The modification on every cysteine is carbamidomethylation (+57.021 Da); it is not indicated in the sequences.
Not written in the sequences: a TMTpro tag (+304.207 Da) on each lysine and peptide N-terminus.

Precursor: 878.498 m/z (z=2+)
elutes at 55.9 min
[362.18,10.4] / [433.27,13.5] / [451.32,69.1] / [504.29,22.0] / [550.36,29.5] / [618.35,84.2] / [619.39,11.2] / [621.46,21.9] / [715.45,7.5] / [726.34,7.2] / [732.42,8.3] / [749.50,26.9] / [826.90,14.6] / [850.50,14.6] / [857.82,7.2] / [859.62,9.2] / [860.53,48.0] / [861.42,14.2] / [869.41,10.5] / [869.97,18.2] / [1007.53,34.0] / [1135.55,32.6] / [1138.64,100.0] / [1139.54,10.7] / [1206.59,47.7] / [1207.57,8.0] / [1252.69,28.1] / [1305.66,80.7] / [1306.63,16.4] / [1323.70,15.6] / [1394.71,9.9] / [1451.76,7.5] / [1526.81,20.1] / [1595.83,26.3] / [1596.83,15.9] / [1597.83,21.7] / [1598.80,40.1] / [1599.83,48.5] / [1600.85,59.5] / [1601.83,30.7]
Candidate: GAANPYEQAVK
Reliability: 0.99
Matched intensity: 69%
Cleavages seen: 9 of 10
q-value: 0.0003
Protein: Transglutaminase-like enzyme, putative cysteine protease (KY5_2076, A0A291Q6M9)
Protein positions: 445-455
Protein's organism: Streptomyces formicae
Observed mass: 1754.981 Da
Matched peaks: 362.18 (b1) | 433.27 (b2) | 451.32 (y1) | 504.29 (b3) | 550.36 (y2) | 618.35 (b4) | 619.39 (b4 isotope) | 621.46 (y3) | 715.45 (b5) | 732.42 (y4-17) | 749.50 (y4) | 850.50 (a6) | 860.53 (b6-18 or y5-18) | 869.41 (prec-18^2+) | 1007.53 (b7) | 1135.55 (b8) | 1138.64 (y7) | 1139.54 (y7 isotope) | 1206.59 (b9) | 1207.57 (b9 isotope) | 1252.69 (y8) | 1305.66 (b10) | 1306.63 (b10 isotope) | 1323.70 (y9) | 1394.71 (y10)

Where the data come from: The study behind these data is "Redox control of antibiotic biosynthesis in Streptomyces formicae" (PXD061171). Derived from Streptomyces formicae. Experimental condition: material: whole-cell biomass; medium: SFM agar; time: 5 days growth. The sample was digested using trypsin. Tandem mass spectra were obtained on Orbitrap Eclipse by means of CID fragmentation. The fragment scans are low resolution (about ±0.5 m/z).